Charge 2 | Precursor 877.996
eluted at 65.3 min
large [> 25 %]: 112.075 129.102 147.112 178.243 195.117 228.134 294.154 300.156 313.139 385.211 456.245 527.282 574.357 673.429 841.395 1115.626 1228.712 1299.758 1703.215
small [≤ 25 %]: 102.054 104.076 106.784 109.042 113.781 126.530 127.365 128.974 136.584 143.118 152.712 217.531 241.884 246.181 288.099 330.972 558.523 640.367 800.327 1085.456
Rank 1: ADIK[Formyl]AIAEELVNLTVK
ID confidence: high
Modifications: formylation on K4
Calculated mass: 1753.9826 Da
Matched intensity: 44%
Bonds covered: 8 of 15
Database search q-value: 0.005
Taxon: Prevotella intermedia
Stretches of unproven order: A1-I3, A7-L10, N12-T14
Fragment annotation: 102.054 Imm-E | 129.102 y1-H2O | 147.112 y1 | 246.181 y2 | 300.156 b3 | 385.211 int(DIK[Formyl]) | 456.245 b4 | 527.282 b5 | 574.357 y5 | 640.367 b6 | 673.429 y6 | 1115.626 y10 | 1228.712 y11 | 1299.758 y12

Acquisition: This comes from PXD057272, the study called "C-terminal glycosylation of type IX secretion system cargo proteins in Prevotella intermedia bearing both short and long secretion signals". In terms of species, the sample is from Prevotella intermedia ATCC 25611 = DSM 20706. Recorded for this sample: strain: ATCC 25611; medium: brain-heart infusion and tryptic soy broth with hemin, vitamin K and cysteine; time: 24 h growth. Digestion of the proteins employed trypsin. The mass spectrometer was Orbitrap Fusion Lumos.